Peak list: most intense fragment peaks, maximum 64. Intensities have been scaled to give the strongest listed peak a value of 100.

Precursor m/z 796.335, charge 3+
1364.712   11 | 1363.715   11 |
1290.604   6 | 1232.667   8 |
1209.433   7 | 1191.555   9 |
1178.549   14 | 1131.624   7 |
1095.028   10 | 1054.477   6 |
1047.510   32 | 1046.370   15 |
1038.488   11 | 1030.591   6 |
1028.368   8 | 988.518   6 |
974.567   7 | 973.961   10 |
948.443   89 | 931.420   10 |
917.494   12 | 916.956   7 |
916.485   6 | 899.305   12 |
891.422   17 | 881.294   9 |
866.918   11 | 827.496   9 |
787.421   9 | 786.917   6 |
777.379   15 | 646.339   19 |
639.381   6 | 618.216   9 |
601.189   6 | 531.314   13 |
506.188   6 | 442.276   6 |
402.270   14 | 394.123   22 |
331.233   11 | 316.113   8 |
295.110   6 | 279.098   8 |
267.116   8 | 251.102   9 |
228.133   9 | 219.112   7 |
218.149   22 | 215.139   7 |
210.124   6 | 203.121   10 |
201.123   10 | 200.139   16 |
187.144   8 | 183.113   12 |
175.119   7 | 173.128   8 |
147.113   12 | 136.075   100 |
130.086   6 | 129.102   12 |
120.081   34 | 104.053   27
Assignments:
- 104.053: immonium M
- 120.081: immonium F
- 129.102: y1-H2O
- 130.086: y1-NH3
- 136.075: immonium Y
- 147.113: y1
- 200.139: y2-H2O
- 201.123: y2-NH3
- 218.149: y2
- 219.112: int(AF)
- 251.102: a2
- 267.116: int(YM-CO)
- 279.098: b2
- 295.110: int(YM)
- 316.113: int(DEA)
- 331.233: y3
- 394.123: b3
- 402.270: y4
- 531.314: y5
- 646.339: y6
- 777.379: y7
- 881.294: b8-H2O
- 891.422: y8
- 899.305: b8
- 931.420: y9-NH3
- 948.443: y9
- 1028.368: b9-H2O
- 1046.370: b9
- 1047.510: y10
- 1178.549: y11
- 1209.433: b10
Putative IDs:
* YDDM(+15.99)SEAAFYMVGNMDEAIAK (99%)
Calculated mass: 2385.9803 Da
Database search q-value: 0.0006
Precursor neutral mass: 2385.983 Da

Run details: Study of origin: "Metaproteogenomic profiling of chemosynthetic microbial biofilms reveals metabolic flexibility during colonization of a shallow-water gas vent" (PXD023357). Sample details: organism: microbial mat metagenome (Epsilon- and Gammaproteobacteria); material: filamentous microbial biofilm; setting: shallow-water marine gas vent, about 3 m depth; extract: total protein, Laemmli buffer and urea, in-gel trypsin digest; method: label-free nanoLC-MS/MS, C18, Q Exactive HF, data-dependent acquisition. Digestion: trypsin.